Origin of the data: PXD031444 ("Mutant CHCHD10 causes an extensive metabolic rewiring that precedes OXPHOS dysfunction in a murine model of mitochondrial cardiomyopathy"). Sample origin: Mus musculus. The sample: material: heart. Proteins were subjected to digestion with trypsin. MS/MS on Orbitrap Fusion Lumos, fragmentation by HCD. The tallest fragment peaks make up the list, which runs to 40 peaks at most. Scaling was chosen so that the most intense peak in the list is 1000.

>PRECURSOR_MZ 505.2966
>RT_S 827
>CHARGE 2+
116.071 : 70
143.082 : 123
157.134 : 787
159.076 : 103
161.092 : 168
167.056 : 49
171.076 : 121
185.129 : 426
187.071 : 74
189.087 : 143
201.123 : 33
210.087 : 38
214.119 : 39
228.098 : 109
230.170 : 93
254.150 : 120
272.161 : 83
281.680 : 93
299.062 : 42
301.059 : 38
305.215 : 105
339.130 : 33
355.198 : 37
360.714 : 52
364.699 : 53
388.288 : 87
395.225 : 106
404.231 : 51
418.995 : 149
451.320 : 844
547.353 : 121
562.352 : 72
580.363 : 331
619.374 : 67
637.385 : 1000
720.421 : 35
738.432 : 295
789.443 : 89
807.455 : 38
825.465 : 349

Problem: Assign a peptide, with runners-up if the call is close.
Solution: ALSTGEK(tmtpro) (confidence 99%)

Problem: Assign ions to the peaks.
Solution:
  157.13 a(2)
  159.08 int(TG)
  161.09 int(ST-CO)
  171.08 int(ST-H2O)
  185.13 b(2)
  187.07 int(GE)
  189.09 int(ST)
  201.12 int(LS)
  254.15 b(3)-H2O
  272.16 b(3)
  305.22 cleaved tag
  355.20 b(4)-H2O
  360.71 y(4)-H2O 2+
  404.23 y(5)-H2O 2+
  451.32 y(1)
  562.35 y(2)-H2O
  580.36 y(2)
  619.37 y(3)-H2O
  637.39 y(3)
  720.42 y(4)-H2O
  738.43 y(4)
  807.46 y(5)-H2O
  825.47 y(5)

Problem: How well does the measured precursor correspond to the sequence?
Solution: The calculated m/z equals 505.2961; accordingly, the error equals +1.0 ppm.